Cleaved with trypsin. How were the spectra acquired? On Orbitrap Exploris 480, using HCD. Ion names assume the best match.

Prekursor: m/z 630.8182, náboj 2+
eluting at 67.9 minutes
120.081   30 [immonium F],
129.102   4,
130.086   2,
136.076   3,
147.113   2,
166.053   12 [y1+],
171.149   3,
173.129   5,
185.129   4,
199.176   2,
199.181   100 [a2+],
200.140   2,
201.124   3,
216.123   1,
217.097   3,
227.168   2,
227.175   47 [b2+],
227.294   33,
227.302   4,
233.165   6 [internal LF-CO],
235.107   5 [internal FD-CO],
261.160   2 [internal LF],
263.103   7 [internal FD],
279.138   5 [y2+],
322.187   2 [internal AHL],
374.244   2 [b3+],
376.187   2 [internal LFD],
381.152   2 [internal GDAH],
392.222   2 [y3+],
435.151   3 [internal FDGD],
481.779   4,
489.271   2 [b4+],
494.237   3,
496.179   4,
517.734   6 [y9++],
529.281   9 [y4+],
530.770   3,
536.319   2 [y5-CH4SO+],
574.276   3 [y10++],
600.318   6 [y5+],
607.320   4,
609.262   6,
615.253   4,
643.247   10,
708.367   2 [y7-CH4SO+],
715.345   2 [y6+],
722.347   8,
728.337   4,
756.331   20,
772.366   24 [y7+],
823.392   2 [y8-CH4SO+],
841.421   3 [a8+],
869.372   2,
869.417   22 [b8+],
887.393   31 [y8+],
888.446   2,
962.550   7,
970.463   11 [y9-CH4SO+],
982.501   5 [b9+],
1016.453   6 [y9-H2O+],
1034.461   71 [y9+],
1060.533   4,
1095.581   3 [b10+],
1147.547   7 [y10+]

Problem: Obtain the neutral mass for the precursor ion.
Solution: Take the m/z, subtract 1.00728, multiply what remains by 2, and you get 1259.622 Da.

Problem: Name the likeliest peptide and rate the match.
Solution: LLFDGDAHLLM(ox), probability 99%